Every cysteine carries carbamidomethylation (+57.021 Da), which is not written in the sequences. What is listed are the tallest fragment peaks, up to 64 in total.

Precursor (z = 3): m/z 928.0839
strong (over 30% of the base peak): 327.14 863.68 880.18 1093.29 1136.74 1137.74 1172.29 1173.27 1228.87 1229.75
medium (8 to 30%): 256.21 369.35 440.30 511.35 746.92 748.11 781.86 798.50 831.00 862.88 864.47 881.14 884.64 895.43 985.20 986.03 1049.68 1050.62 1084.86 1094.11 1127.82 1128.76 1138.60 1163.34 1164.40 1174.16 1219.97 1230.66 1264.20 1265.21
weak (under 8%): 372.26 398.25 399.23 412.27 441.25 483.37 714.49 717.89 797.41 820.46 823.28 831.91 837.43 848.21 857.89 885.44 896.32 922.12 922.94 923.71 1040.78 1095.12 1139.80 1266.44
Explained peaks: [(372.26, "y3"), (746.92, "y12++"), (884.64, "y15++"), (985.20, "y17++"), (1049.68, "y18++"), (1093.29, "y19++"), (1136.74, "y20++"), (1172.29, "y21++"), (781.86, "y21+++"), (1228.87, "y22++"), (1264.20, "y23++"), (256.21, "b3"), (327.14, "b4"), (440.30, "b5"), (511.35, "b6"), (412.27, "a5"), (922.12, "p-H2O+++"), (441.25, "b5 isotope")]
Interpretation: AALALASSENSSSTPEECEEMSEKPK (confidence 0.99)
Chemical formula: C112H184N30O48S2
Calculated mass: 2781.2321 Da
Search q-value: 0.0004
Protein: Nucleolar protein 56 (NOP56, O00567)
Location: 455-480
Organism: Homo sapiens
Precursor neutral mass: 2781.230 Da
Peptide ends: one end was not made by the enzyme

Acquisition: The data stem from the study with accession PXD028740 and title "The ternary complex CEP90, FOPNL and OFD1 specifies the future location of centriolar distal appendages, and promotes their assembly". Derived from Homo sapiens. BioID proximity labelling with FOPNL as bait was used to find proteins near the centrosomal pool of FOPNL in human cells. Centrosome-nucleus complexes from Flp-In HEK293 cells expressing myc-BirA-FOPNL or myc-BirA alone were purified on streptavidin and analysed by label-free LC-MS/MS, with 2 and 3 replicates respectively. Conditions of this sample: strain: HEK293 Flp-In T-REx; material: centrosome-nucleus complexes; extract: streptavidin pull-down (BioID). Proteins were proteolysed with trypsin. Instrument used: Orbitrap Fusion. Fragmentation used: CID. The fragment scans are low resolution (about ±0.5 m/z).